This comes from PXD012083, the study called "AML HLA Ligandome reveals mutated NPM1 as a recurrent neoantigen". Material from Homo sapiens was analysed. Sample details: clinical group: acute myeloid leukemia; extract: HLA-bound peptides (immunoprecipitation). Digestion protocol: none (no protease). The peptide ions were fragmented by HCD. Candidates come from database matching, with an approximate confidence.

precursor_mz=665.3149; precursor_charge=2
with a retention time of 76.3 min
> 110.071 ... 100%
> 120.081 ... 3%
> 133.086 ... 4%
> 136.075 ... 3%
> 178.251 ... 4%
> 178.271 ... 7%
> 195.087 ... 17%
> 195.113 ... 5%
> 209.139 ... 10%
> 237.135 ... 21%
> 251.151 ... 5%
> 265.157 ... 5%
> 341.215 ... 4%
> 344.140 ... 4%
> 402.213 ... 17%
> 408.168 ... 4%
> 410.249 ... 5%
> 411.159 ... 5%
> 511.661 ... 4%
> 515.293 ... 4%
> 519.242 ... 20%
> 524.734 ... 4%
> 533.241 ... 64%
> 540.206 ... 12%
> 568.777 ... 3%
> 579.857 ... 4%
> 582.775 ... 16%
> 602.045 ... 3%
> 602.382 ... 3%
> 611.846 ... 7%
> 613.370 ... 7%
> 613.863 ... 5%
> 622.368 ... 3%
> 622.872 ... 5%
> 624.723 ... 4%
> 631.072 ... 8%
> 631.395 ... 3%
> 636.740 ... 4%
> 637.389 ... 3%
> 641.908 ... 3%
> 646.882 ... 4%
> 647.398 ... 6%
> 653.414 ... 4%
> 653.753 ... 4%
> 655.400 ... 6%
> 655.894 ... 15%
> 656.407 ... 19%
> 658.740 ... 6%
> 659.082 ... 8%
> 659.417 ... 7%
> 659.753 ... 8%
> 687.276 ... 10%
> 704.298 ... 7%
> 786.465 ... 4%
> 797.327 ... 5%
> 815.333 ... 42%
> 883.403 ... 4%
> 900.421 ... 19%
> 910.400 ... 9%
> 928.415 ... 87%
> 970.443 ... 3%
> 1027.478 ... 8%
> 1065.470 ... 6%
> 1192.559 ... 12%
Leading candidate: HGSEEFQIHVF - 99%
PTMs: none; Formula: C61H84N16O18; Precursor mass error: +0.2 ppm; Bond coverage: 9 of 10; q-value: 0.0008; Protein match: Rab GTPase-activating protein 1-like (RABGAP1L, Q5R372); Taxon: Homo sapiens; Neutral mass: 1328.615 Da; Order taken from the database: S3-E4
Ion assignments: H immonium (110.07), F immonium (120.08), b2 (195.09), internal HV-CO (209.14), internal HV (237.14), internal IH (251.15), y2 (265.16), b6++ (344.14), y3 (402.21), b7++ (408.17), b4 (411.16), y4 (515.29), b9-NH3++ (524.73), b9++ (533.24), b5 (540.21), b10++ (582.78), b6 (687.28), b7-H2O (797.33), b7 (815.33), a8 (900.42), b8-H2O (910.40), b8 (928.42), b9 (1065.47), y10 (1192.56)